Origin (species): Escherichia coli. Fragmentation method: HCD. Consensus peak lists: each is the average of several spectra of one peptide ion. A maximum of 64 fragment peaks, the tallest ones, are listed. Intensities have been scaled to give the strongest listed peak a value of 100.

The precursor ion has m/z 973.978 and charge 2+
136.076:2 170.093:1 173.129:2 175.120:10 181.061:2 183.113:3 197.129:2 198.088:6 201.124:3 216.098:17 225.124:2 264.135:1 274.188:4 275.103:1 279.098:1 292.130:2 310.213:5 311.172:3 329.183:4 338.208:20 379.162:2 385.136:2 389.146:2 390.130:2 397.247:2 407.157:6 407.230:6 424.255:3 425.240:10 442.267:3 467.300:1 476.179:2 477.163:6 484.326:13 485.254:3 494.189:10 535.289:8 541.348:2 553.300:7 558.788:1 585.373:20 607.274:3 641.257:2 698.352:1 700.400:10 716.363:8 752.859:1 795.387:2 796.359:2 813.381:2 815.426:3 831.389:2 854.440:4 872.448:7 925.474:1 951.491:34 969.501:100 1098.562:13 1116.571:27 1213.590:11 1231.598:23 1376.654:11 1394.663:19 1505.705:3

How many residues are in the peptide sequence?
The peptide has 17 residues.

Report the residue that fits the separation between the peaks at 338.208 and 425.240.
The spacing of 87.032 matches serine (S), whose residue mass is 87.032.

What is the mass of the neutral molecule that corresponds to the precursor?
1945.941 Da [(m/z − 1.00728) × 2].

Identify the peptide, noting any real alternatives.
#1 E(pyro)LLSQYDFPGDDTPIVR - secure

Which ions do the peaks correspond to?
y1 +R 175.120; y2 +V 274.188; y4 +PI 484.326; y5 +T 585.373; y6 +D 700.400; y7 +D 815.426; y8 +G 872.448; y9 +P 969.501; y9 2+ 485.254; y10 +F 1116.571; y10 2+ 558.788; y11 +D 1231.598; y12 +Y 1394.663; b2 +E(pyro)L 225.124; b3 +L 338.208; b4 +S 425.240; b5 +Q 553.300; b6 +Y 716.363; b7 +D 831.389; y4-NH3 467.300; y8-H2O 854.440; y9-H2O 951.491; y10-H2O 1098.562; y11-H2O 1213.590; y12-H2O 1376.654; y13-NH3 1505.705; y13-H2O 2+ 752.859; b4-H2O 407.230; b5-H2O 535.289; b6-H2O 698.352; b7-H2O 813.381; a2 197.129; a3 310.213; a4 397.247; internal-LS-CO 173.129; internal-LS-H2O 183.113; internal-SQ-H2O 198.088; internal-LS 201.124; internal-SQ 216.098; internal-QY-CO 264.135; internal-YD 279.098; internal-QY 292.130; internal-LSQ-H2O 311.172; internal-LSQ 329.183; internal-SQY 379.162; internal-PGDD 385.136; internal-QYD 407.157; internal-LLSQ 442.267; internal-SQYD 494.189; imm(Y) 136.076

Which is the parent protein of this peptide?
Elongation factor Tu 2 (tufB, P0CE48), residues 156 to 172 (other genes whose proteins hold it: 1).